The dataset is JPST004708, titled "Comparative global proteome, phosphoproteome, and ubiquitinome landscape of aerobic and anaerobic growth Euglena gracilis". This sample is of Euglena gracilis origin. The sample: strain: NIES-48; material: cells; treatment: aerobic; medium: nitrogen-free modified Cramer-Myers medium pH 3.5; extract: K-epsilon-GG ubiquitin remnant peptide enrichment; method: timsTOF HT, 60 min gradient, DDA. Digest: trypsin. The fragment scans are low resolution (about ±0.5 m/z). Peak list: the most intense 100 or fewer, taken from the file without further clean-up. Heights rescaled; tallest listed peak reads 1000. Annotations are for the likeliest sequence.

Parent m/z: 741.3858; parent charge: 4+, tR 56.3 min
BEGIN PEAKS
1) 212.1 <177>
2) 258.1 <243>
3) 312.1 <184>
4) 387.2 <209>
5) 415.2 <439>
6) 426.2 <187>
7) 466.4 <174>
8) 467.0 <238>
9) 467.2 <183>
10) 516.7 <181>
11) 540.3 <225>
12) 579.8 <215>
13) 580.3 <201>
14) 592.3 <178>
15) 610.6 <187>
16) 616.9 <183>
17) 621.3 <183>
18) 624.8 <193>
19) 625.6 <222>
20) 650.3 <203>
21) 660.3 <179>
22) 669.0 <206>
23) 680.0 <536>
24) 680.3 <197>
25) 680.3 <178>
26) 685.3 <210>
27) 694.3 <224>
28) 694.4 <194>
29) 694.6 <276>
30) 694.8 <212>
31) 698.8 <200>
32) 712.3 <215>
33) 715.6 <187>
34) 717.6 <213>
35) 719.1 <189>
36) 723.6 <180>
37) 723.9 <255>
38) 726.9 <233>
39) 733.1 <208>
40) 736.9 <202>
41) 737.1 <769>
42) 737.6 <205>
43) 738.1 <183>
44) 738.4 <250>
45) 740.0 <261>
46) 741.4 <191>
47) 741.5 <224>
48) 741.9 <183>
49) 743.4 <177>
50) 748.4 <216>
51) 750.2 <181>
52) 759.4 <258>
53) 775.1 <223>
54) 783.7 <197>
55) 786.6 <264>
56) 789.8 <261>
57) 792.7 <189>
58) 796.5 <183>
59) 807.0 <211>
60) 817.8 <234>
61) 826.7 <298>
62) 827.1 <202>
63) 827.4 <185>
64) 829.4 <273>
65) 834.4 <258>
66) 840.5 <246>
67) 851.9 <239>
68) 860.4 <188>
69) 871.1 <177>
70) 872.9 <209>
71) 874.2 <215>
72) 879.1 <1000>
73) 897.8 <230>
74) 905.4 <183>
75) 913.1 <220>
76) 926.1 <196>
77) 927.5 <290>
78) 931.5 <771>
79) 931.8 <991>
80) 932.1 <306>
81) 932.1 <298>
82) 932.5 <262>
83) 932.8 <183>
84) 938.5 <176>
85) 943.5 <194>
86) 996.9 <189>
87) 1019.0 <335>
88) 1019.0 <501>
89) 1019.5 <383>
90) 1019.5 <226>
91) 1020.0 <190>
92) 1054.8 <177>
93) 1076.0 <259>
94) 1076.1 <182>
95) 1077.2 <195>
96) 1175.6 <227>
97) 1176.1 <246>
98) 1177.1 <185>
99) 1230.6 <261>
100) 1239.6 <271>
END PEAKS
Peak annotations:
  829.4 y7+
  415.2 y7++
  759.4 y14++
  1019.0 y18++
  680.0 y18+++
  1239.6 y22++
  879.1 y24+++
  685.3 b8+
  723.6 b14++
  932.1 b18++
  467.2 b6-H2O+
  737.1 precursor-H2O++++
Shortlist:
* AVGTGVEAQLYENLFAKASAILHDSTEK: 0.90
PTMs: none
Chemical formula: C131H208N34O44
Calculated mass: 2961.5084 Da
Precursor mass error: +1.9 ppm
Explained intensity: 20%
Cleavages seen: 7 of 27
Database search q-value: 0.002
From protein: malate synthase (MS-ICL, Q8LPA6)
Residues whose order the peaks leave open: A1-T4, G5-V6, E7-A8, Q9-L10, Y11-L14, F15-A18, S19-I21, L22-K28